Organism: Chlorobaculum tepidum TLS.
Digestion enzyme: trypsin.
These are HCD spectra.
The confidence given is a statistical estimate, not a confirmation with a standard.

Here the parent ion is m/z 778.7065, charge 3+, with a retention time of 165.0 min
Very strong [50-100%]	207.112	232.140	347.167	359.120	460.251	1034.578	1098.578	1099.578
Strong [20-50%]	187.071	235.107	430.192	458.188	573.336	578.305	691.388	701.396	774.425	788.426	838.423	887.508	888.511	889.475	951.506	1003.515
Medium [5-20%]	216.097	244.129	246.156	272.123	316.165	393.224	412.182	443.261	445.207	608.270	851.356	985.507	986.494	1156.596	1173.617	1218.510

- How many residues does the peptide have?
  Residues: 21.

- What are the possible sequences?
  AYGDPAFEYFGINTSQLIN[+0.9840]GR (firm, 99%)

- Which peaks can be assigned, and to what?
  207.112 (a2) | 216.097 (internal NT) | 232.140 (y2) | 235.107 (b2) | 316.165 (internal PAF) | 347.167 (y3) | 445.207 (internal PAFE) | 460.251 (y4) | 573.336 (y5) | 578.305 (y11-H2O^2+) | 608.270 (internal PAFEY) | 701.396 (y6) | 788.426 (y7) | 851.356 (b8) | 889.475 (y8) | 985.507 (y9-H2O) | 986.494 (y9-NH3) | 1003.515 (y9) | 1099.578 (y10-NH3) | 1156.596 (y11-NH3) | 1173.617 (y11) | 1218.510 (b11)

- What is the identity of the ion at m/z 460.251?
  Peak at m/z 460.251, assigned y4: the last 4 residues (INGR), charge 1+.

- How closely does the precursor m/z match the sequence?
  Error in ppm: +0.5 (calculated m/z 778.7061).

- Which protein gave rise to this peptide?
  Amine oxidase domain-containing protein (CT1357, Q8KCQ6), residues 69 to 89.